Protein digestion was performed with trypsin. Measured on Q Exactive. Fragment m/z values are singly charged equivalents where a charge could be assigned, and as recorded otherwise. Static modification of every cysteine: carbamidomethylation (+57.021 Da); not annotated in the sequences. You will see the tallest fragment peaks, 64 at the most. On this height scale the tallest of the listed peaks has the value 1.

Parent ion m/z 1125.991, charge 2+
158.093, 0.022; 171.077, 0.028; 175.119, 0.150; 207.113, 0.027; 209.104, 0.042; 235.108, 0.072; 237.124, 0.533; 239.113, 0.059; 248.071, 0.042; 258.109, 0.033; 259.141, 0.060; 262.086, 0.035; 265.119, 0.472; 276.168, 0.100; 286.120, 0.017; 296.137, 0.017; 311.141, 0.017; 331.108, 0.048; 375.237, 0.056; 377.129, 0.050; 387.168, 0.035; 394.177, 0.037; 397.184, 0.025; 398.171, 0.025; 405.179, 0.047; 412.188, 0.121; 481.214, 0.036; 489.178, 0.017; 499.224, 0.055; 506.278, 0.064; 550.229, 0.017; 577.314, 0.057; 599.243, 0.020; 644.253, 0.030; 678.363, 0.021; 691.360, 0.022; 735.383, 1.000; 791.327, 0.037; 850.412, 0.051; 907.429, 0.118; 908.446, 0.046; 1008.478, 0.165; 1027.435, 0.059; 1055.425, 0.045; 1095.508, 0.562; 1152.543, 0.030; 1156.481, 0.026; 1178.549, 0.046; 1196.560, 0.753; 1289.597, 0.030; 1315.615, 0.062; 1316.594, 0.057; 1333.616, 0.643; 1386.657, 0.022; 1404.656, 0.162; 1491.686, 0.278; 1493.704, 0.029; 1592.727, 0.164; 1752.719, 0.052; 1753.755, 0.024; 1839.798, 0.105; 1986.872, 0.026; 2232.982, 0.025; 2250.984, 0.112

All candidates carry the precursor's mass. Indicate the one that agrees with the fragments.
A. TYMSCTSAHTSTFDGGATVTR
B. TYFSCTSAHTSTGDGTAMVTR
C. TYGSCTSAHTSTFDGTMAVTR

B (TYFSCTSAHTSTGDGTAMVTR).

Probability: 0.99
Fragment assignments: 175.119 [y(1)], 276.168 [y(2)], 375.237 [y(3)], 506.278 [y(4)], 577.314 [y(5)], 678.363 [y(6)], 735.383 [y(7)], 850.412 [y(8)], 907.429 [y(9)], 1008.478 [y(10)], 1095.508 [y(11)], 1196.560 [y(12)], 1333.616 [y(13)], 1404.656 [y(14)], 1491.686 [y(15)], 1592.727 [y(16)], 1839.798 [y(18)], 1986.872 [y(19)], 265.119 [b(2)], 412.188 [b(3)], 499.224 [b(4)], 1055.425 [b(9)], 1156.481 [b(10)], 158.093 [y(1)-NH3], 259.141 [y(2)-NH3], 1178.549 [y(12)-H2O], 1315.615 [y(13)-H2O], 1316.594 [y(13)-NH3], 1386.657 [y(14)-H2O], 394.177 [b(3)-H2O], 481.214 [b(4)-H2O], 237.124 [a(2)], 1027.435 [a(9)], 2250.984 [p], 207.113 [internal FS-CO], 209.104 [internal AH], 235.108 [internal FS], 239.113 [internal HT], 248.071 [internal SC], 262.086 [internal CT], 296.137 [internal SAH], 311.141 [internal YF], 397.184 [internal TSAH], 398.171 [internal YFS]